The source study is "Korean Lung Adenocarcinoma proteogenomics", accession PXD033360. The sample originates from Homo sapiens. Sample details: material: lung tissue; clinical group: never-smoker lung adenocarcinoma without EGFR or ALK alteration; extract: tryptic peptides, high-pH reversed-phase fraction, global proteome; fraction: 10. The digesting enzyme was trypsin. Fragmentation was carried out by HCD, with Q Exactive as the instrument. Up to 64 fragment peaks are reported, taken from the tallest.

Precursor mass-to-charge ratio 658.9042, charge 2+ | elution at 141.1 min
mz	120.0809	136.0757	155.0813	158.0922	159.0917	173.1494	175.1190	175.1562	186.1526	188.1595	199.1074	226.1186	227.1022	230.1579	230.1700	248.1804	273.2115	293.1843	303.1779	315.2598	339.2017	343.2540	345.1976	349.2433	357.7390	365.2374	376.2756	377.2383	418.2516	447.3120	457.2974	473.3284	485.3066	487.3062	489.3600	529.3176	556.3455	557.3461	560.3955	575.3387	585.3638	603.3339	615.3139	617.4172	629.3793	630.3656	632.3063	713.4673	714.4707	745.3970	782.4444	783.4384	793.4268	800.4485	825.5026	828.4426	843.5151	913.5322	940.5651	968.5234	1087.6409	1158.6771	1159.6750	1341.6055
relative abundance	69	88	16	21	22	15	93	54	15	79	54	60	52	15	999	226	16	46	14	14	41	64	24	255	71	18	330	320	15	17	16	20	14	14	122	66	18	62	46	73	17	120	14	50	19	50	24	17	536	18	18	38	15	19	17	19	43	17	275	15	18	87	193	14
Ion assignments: 376.2756 y1 +K[+229.1629], 489.3600 y2 +I, 560.3955 y3 +A, 617.4172 y4 +G, 714.4707 y5 +P, 357.7390 y5++, 843.5151 y6 +E, 940.5651 y7 +P, 377.2383 b1 +[+229.1629]-F, 603.3339 b3 +PE, 828.4426 b6 +PGA, 825.5026 y6-H2O, 349.2433 a1, 575.3387 a3, 800.4485 a6, 155.0813 internal-PG, 199.1074 internal-PE-CO, 226.1186 internal-PGA, 227.1022 internal-PE, 339.2017 internal-PGAI, 120.0809 immonium F, 230.1700 whole tag
Call: [+229.1629]-FPEPGAIK[+229.1629]
Conf.: high, 99%
Mods: a TMT 6/10/11-plex tag on the N-terminus and a TMT 6/10/11-plex tag on K8; Elemental formula: C57[13C]8H103N11[15N]2O15; Calculated monoisotopic mass: 1315.7906 Da; Error: +2.5 ppm; Share of listed intensity explained: 69%; Bonds covered: 7 of 7; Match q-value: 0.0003; Organism: Homo sapiens; Observed mass: 1315.794 Da; Residues the ladder does not order: none